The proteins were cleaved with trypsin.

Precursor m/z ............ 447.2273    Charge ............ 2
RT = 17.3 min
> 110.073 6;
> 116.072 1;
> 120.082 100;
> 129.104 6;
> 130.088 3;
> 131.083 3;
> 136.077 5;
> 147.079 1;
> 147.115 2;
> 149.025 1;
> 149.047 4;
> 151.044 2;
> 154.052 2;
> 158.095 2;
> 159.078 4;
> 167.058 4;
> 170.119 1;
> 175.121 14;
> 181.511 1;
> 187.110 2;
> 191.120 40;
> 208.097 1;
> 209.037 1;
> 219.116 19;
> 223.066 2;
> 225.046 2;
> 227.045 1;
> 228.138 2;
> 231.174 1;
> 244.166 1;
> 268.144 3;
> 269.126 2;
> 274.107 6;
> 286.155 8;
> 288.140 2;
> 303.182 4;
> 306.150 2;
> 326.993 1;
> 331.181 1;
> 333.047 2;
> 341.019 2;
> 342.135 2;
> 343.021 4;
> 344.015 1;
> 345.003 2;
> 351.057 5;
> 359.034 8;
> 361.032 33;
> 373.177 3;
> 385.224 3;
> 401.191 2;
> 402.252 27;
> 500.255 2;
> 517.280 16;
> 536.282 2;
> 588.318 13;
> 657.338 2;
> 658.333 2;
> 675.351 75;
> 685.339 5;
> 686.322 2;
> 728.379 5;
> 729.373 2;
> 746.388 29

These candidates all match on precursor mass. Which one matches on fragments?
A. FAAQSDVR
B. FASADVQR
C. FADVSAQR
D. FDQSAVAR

The peptide is FASADVQR (B). Ion types: b and y; matched: 4 for A, 9 for B, 5 for C and 2 for D.

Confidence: confident, 99%
Ions assigned: 120.08 (imm. F), 131.08 (AS-CO internal), 158.10 (y1-NH3), 159.08 (AS internal), 175.12 (y1), 191.12 (a2), 219.12 (b2), 228.14 (VQ internal), 274.11 (SAD internal), 286.16 (y2-NH3), 288.14 (b3-H2O), 303.18 (y2), 306.15 (b3), 373.18 (SADV internal), 385.22 (y3-NH3), 402.25 (y3), 500.26 (y4-NH3), 517.28 (y4), 588.32 (y5), 657.34 (y6-H2O), 675.35 (y6), 728.38 (y7-H2O), 746.39 (y7)